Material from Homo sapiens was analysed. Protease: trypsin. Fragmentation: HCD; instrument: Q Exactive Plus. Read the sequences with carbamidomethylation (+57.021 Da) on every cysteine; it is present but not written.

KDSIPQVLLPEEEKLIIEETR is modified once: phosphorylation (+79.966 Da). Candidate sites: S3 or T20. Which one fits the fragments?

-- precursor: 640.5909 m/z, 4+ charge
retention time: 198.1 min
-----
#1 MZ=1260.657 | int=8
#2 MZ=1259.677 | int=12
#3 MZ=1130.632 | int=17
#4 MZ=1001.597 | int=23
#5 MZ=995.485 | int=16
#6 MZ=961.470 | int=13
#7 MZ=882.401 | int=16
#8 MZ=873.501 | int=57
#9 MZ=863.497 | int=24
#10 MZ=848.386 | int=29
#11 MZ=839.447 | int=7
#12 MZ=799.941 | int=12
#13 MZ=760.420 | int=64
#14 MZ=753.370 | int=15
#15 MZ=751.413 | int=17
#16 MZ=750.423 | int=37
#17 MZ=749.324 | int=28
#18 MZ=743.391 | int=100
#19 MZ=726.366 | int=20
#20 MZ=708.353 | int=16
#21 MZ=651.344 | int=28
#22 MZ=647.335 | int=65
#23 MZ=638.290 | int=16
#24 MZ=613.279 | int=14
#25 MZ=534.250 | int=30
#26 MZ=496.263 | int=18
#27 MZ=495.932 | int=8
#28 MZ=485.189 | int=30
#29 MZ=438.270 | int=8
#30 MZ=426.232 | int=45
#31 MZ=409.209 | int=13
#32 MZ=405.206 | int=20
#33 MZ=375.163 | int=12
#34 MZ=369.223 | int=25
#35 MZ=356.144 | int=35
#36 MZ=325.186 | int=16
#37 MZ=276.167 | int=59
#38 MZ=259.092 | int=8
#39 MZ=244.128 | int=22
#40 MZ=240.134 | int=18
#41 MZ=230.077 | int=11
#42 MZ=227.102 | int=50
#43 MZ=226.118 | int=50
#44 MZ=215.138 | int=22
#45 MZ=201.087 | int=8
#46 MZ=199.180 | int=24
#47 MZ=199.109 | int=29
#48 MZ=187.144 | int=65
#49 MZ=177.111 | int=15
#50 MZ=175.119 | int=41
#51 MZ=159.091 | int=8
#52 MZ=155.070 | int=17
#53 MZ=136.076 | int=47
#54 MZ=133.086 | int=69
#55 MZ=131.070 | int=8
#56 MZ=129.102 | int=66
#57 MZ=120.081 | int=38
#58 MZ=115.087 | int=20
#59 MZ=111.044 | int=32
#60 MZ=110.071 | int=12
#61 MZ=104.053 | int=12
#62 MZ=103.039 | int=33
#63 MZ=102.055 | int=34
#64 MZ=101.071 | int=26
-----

The ion evidence from y5+ at 647.335, y12++ at 743.391 and y6+ at 760.420 matches a modified S3 and not a modification on T20. The site is S3: KDS(+79.97)IPQVLLPEEEKLIIEETR.

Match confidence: 99%
Assigned peaks: 743.391 = y12++; 647.335 = y5+; 760.420 = y6+; 276.167 = y2+; 873.501 = y7+; 226.118 = b2-H2O+; 227.102 = b2-NH3+; 426.232 = b4-H3PO4+; 175.119 = y1+; 750.423 = b7-H3PO4+; 356.144 = int PEE; 102.055 = immonium E; 534.250 = y4+; 485.189 = int PEEE; 848.386 = b7+; 749.324 = b6+; 651.344 = b6-H3PO4+; 101.071 = immonium Q; 863.497 = b8-H3PO4+; 1001.597 = y8+; 244.128 = b2+; 726.366 = int PEEEKL; 405.206 = y3+; 1130.632 = y9+; 325.186 = int PQV; 613.279 = int PEEEK; 961.470 = b8+; 1259.677 = y10+; 375.163 = b6++; 799.941 = y13++; 259.092 = int EE; 495.932 = y12+++; 438.270 = int IPQV